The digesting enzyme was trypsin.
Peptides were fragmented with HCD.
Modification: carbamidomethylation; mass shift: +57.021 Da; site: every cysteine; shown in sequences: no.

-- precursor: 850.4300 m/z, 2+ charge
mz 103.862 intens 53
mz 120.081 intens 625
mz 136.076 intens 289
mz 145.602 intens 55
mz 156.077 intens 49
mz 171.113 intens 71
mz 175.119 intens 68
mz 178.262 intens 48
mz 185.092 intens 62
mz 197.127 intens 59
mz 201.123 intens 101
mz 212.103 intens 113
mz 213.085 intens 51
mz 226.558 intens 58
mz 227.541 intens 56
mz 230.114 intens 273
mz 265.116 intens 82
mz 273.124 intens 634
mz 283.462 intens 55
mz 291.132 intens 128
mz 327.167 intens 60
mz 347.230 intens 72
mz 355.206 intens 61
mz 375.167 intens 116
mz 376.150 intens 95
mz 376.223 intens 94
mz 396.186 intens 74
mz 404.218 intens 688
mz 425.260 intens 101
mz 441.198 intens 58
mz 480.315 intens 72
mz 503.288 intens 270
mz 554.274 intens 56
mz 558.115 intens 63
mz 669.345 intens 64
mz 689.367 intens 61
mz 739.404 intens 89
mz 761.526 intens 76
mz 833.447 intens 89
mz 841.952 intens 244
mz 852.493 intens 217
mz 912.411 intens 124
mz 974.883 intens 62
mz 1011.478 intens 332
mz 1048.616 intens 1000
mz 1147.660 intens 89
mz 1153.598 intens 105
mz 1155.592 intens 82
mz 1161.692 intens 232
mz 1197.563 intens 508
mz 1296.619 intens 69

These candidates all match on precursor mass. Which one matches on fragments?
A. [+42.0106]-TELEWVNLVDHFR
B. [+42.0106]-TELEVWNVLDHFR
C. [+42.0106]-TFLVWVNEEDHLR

Option C: [+42.0106]-TFLVWVNEEDHLR. Totals of matched b and y ions: 1 for A, 1 for B and 10 for C.

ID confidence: 99%
Peak annotations: 120.08: F immonium, 175.12: y1, 273.12: b2-H2O, 291.13: b2, 376.22: a3, 404.22: b3, 425.26: y3, 503.29: b4, 689.37: b5, 912.41: y7, 1011.48: y8, 1197.56: y9, 1296.62: y10